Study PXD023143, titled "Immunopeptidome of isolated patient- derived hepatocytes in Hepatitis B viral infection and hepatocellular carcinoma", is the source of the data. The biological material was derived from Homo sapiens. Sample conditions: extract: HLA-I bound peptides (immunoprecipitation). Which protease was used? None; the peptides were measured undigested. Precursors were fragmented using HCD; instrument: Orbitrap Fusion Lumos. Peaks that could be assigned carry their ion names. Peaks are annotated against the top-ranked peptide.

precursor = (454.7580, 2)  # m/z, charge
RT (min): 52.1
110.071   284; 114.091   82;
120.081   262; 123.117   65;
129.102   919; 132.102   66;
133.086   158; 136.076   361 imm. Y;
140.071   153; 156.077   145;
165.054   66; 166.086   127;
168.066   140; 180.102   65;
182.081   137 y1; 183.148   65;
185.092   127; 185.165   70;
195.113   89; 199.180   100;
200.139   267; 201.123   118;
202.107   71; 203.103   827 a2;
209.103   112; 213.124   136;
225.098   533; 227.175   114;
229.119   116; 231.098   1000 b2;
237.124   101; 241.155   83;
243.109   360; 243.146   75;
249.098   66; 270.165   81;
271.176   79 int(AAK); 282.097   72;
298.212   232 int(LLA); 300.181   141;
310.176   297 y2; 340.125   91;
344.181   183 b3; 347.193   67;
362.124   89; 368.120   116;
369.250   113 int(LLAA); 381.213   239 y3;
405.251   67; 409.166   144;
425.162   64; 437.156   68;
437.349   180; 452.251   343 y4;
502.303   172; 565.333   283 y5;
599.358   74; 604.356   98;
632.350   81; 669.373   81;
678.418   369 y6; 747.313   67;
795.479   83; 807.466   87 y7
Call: TELLAAKY (99%)
Chemical formula: C42H69N9O13
Monoisotopic mass: 907.5015 Da
Error: -0.0 ppm
Explained intensity: 39%
Bond coverage: 7 of 7
Protein: Kinesin-like protein KIF3C (KIF3C, O14782)
Protein's organism: Homo sapiens
Measured neutral mass: 907.501 Da